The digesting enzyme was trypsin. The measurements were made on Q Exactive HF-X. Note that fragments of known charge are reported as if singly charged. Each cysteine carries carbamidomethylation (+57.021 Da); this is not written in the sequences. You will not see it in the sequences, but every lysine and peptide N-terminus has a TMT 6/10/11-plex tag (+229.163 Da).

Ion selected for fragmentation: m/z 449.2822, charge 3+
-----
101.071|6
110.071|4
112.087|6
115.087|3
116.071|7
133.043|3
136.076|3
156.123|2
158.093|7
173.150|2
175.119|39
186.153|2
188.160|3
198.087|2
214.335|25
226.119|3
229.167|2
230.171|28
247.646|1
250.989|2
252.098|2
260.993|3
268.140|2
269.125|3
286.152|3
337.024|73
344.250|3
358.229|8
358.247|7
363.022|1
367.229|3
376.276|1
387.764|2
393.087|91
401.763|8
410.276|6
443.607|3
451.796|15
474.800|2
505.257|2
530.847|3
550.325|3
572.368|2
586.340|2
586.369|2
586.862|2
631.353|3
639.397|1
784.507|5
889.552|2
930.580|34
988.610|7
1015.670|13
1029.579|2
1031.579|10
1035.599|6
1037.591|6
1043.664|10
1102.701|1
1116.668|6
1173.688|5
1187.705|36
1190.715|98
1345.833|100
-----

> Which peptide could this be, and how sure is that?
QKSQLQR - 99%

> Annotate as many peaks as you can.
{"101.071": "imm(Q)", "112.087": "imm(R-NH3)", "158.093": "y1-NH3+", "175.119": "y1+", "230.171": "whole tag", "286.152": "y2-NH3+", "358.229": "b1+", "358.247": "b2++", "401.763": "b3++", "443.607": "p-NH3+++", "586.369": "b6++", "631.353": "y5+", "784.507": "b3-H2O+", "930.580": "b4+", "988.610": "y6+", "1015.670": "a5+", "1043.664": "b5+", "1345.833": "p+"}

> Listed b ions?
b1, b2, b3, b4, b5 and b6.

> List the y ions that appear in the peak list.
y1, y5 and y6.